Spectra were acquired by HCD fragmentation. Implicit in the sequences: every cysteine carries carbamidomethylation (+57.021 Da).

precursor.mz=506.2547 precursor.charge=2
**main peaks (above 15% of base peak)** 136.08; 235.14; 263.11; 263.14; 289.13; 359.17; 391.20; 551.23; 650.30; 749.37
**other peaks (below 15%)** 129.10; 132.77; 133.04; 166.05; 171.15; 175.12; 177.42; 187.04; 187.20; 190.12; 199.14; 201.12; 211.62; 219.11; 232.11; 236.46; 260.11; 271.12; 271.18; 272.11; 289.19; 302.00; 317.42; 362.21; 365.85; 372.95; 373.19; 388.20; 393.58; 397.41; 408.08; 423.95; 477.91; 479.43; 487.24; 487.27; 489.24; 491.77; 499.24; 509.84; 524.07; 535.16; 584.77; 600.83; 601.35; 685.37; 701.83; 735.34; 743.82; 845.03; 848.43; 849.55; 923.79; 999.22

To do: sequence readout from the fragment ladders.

For precursor m/z 506.2547 and charge 2+: neutral mass 1010.495 Da.

In the y series, reading runs from the C-terminus and begins at water plus a proton (19.018):
y1 166.05: +147.03 = M(+15.99)
y2 263.11: +97.06 = P
y3 391.20: +128.09 = K
y4 551.23: +160.03 = C(+57.02)
y5 650.30: +99.07 = V
y6 749.37: +99.07 = V
y7 848.43: +99.06 = V
Final y -> MH+: 163.07 = Y

The b series is read from the N-terminus and starts from a proton (1.007):
b2 263.14: +262.13 = possibly V + Y
b3 362.21: +99.07 = V

Answer: the peptide is YVVVCKPM[Oxidation], with calculated mass 1010.493 Da.

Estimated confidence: secure
Annotation: 166.05 (y1), 263.11 (y2), 391.20 (y3), 551.23 (y4), 650.30 (y5), 749.37 (y6), 848.43 (y7), 263.14 (b2), 362.21 (b3), 373.19 (y3-18), 685.37 (y6-64), 235.14 (a2), 171.15 (VV-28 internal), 199.14 (VV internal), 232.11 (VC-28 internal), 260.11 (VC internal), 289.13 (CK internal), 359.17 (VVC internal), 388.20 (VCK internal), 487.27 (VVCK internal), 133.04 (Imm-C(cam)), 136.08 (Imm-Y)